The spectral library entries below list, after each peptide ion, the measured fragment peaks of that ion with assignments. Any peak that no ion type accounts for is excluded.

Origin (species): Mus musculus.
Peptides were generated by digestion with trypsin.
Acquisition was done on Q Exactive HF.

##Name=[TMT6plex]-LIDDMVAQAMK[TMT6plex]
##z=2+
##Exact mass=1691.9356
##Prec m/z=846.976
Ion m/z   Intensity assignment
171.113   1         VA internal
200.103   2         AQ internal
230.170   100       cleaved tag
315.259   21        a1
343.254   35        b1
344.145   4         IDD internal
362.102   1         DDM internal
376.276   31        y1
428.344   4         a2
456.338   10        b2
461.169   1         DDMV internal
507.317   12        y2
571.365   17        b3
578.354   12        y3
686.392   53        b4
689.386   5         y4-NH3
706.413   6         y4
777.449   14        y5
789.438   2         a5
817.433   18        b5
876.517   5         y6
888.507   4         a6
916.500   15        b6
987.539   10        b7
1007.557  6         y7
1115.597  6         b8
1186.635  5         b9
1237.612  2         y9
1350.686  1         y10
Probability correct: 99%

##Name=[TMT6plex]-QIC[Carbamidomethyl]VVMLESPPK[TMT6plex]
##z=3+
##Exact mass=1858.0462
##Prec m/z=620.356
Ion m/z   Intensity assignment
133.043   5         Imm-C(cam)
230.170   100       cleaved tag
285.694   4         y3²⁺
358.229   9         b1
376.276   66        y1
455.317   2         y2-H2O
471.313   10        b2
473.328   30        y2
570.382   13        y3
631.344   20        b3
657.413   6         y4
702.416   5         a4
730.412   28        b4
829.481   21        b5
960.520   7         b6
Probability correct: 99%